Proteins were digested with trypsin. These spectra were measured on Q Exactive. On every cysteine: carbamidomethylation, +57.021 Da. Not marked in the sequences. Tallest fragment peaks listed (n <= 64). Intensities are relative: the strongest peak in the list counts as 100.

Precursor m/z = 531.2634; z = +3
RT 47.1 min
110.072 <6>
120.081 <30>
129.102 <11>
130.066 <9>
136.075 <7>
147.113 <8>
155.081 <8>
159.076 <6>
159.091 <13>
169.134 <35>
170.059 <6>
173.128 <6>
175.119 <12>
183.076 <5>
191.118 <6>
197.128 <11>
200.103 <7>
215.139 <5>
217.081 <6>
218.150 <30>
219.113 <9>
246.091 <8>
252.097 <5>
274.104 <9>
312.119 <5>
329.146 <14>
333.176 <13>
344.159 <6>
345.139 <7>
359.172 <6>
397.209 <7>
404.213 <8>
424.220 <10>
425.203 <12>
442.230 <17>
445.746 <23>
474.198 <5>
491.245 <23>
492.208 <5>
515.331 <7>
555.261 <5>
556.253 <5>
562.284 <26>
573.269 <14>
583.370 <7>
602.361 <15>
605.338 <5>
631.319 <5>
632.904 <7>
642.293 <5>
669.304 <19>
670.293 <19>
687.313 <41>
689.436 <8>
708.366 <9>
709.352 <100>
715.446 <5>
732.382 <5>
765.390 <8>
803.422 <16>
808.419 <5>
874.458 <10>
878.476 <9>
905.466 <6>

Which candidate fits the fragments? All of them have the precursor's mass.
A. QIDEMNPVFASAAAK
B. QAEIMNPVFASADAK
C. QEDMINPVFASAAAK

QAEIMNPVFASADAK (B). b and y ions that find a matching peak: 2 for A, 14 for B and 2 for C.

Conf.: almost certain
Fragment assignments: y7+ 709.352, b6+ 687.313, internal PV-CO 169.134, F immonium 120.081, y2+ 218.150, y6+ 562.284, y5+ 491.245, b6-H2O+ 669.304, b4+ 442.230, b5+ 573.269, b3+ 329.146, y3+ 333.176, b4-NH3+ 425.203, internal PV 197.128, y1-H2O+ 129.102, b4-H2O+ 424.220, internal SAD 274.104, internal FA 219.113, y4+ 404.213, y1+ 147.113, internal MN 246.091, internal ASAD 345.139, b2+ 200.103, internal AS 159.076, internal FA-CO 191.118, y9+ 905.466, internal IMN 359.172, b2-NH3+ 183.076, y8+ 808.419, b3-NH3+ 312.119, b5-H2O+ 555.261